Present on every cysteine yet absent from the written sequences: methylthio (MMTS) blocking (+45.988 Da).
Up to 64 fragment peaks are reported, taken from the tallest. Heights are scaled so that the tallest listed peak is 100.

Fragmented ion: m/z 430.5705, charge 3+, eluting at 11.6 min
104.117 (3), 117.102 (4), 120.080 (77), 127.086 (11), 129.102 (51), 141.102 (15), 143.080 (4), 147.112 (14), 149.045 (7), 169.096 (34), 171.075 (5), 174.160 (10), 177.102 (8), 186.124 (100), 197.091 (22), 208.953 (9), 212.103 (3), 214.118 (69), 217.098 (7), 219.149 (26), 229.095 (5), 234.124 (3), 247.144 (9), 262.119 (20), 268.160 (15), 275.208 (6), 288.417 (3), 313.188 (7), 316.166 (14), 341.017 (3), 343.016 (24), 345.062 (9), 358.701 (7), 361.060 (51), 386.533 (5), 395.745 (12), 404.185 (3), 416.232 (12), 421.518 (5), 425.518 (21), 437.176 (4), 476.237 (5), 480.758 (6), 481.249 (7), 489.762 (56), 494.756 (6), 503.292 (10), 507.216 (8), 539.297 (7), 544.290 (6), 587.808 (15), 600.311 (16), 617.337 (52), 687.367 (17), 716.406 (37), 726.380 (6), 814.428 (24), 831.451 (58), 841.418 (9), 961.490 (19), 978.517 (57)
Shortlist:
  VNVFNVNNNKK [0.99]
Modifications: none | Molecular formula: C56H92N18O17 | From protein: Cell wall mannoprotein PST1 (PST1, Q12355) | Protein positions: 164-174 | Neutral mass: 1288.690 Da
Explained peaks: 147.112 -> y1 +K, 275.208 -> y2 +K, 503.292 -> y4 +NN, 617.337 -> y5 +N, 716.406 -> y6 +V, 358.701 -> y6(2+), 214.118 -> b2 +VN, 313.188 -> b3 +V, 129.102 -> y1-H2O, 600.311 -> y5-NH3, 197.091 -> b2-NH3, 186.124 -> a2, 120.080 -> imm(F)

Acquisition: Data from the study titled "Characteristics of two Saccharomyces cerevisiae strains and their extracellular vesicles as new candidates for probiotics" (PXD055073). Taxon: Saccharomyces cerevisiae. Sample details: material: extracellular vesicles. Proteolytic enzyme: trypsin. Spectra were acquired on Q Exactive.